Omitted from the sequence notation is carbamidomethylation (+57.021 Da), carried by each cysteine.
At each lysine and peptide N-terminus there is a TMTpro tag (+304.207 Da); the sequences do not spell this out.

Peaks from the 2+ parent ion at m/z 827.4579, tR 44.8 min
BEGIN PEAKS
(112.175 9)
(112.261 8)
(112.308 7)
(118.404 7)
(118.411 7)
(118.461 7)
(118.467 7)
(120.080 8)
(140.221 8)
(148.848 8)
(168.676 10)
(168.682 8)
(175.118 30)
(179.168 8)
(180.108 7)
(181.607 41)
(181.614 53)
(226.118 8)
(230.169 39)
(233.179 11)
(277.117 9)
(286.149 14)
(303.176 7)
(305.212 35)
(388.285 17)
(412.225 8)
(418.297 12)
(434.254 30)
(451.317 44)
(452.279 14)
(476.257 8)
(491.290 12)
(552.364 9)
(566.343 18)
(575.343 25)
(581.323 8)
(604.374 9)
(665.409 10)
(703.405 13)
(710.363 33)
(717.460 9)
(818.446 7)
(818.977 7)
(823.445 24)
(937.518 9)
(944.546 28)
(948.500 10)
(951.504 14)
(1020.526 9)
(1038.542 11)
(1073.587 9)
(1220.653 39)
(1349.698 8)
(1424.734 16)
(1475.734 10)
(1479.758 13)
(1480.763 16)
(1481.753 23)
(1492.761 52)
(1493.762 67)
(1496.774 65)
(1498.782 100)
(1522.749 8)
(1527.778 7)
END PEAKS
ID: EFELQSLSLQR
Est. probability: 0.99
Not ruled out: none close
Modified residues: only the fixed ones; Chemical formula: C67[13C]7H121N17[15N]2O23; Mass error: -2.8 ppm; Share of listed intensity explained: 27%; Bond coverage: 8 of 10; Protein: Microtubule cross-linking factor 2 (MTCL2, O94964); Protein's organism: Homo sapiens; Stretches of unproven order: L7-L9
Peak annotations:
120.080  immonium F
175.118  y1
286.149  y2-NH3
303.176  y2
305.212  intact tag
434.254  b1
581.323  b2
703.405  y6
710.363  b3
818.446  precursor-H2O^2
823.445  b4
944.546  y8
951.504  b5
1020.526  b6-H2O
1038.542  b6
1073.587  y9
1220.653  y10

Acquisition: The origin of the sample is Homo sapiens. Experimental condition: material: Merkel cell carcinoma cells. Enzymatic digestion was performed using trypsin. Mass spectrometer: Orbitrap Eclipse. Fragmentation method: HCD.